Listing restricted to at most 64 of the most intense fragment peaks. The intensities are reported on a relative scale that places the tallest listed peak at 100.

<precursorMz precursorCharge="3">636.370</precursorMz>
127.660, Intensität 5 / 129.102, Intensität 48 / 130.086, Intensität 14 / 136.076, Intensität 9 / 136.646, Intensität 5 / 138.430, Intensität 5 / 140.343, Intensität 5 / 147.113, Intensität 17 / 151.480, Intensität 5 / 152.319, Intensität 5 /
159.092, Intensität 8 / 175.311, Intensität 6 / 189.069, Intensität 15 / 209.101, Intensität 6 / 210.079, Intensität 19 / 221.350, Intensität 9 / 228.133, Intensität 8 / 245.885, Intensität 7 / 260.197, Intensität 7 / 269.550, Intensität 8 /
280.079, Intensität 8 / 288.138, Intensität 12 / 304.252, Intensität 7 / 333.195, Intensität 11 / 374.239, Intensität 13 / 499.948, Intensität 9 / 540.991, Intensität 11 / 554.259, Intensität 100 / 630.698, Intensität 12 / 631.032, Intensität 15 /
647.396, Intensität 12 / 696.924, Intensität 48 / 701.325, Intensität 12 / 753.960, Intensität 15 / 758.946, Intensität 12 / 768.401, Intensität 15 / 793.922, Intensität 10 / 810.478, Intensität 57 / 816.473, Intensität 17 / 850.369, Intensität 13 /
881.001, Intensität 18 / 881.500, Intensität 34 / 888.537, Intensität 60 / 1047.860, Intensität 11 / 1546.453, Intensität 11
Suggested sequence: MGVNIVKRKLAAHDNLK (99%)
Bonds covered: 9 of 16 | Protein: Fatty acid-binding protein, intestinal (FABP2, P12104) | Protein's organism: Homo sapiens | Precursor neutral mass: 1906.088 Da
Labelled peaks:
y1-H2O: 129.102
y1-NH3: 130.086
y1: 147.113
b2: 189.069
int NI: 228.133
y2: 260.197
b3: 288.138
y3: 374.239
precursor-NH3³⁺: 630.698
precursor-NH3³⁺ 13C: 631.032
y11²⁺: 647.396
y12²⁺: 696.924
y7: 768.401
y14²⁺: 810.478
b16²⁺: 881.001
b16²⁺ 13C: 881.500
y16²⁺: 888.537

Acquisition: Sample origin: Homo sapiens. Proteins were digested with trypsin. Spectra were acquired by HCD fragmentation.